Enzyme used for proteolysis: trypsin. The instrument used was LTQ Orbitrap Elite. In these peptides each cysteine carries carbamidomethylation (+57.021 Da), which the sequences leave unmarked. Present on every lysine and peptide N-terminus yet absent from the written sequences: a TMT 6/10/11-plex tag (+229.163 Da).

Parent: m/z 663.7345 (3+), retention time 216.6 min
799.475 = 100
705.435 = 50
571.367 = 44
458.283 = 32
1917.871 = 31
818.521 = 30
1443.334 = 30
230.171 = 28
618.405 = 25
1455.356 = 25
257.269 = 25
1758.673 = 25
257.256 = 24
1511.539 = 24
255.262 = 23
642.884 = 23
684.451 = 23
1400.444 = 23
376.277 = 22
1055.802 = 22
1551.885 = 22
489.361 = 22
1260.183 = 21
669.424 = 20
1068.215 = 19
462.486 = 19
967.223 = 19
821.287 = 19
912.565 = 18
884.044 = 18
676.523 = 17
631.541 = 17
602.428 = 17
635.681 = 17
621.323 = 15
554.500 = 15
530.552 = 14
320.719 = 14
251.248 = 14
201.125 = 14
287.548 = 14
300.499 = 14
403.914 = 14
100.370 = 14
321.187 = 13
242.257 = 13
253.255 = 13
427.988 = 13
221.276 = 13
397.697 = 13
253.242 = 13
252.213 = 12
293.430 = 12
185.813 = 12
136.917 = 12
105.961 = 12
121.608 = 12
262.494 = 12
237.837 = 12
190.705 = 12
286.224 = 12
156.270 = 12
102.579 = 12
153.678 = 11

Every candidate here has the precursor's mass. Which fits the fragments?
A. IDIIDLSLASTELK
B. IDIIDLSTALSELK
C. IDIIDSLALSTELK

IDIIDLSTALSELK, labeled B. Number of matched b and y ions: 8 for A, 10 for B and 7 for C.

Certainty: confident, 99%
Assignments: b5 (799.48), y4 (705.44), b3 (571.37), b2 (458.28), y5 (818.52), tag ion (230.17), y3 (618.41), b4 (684.45), y1 (376.28), y2 (489.36), b6 (912.57)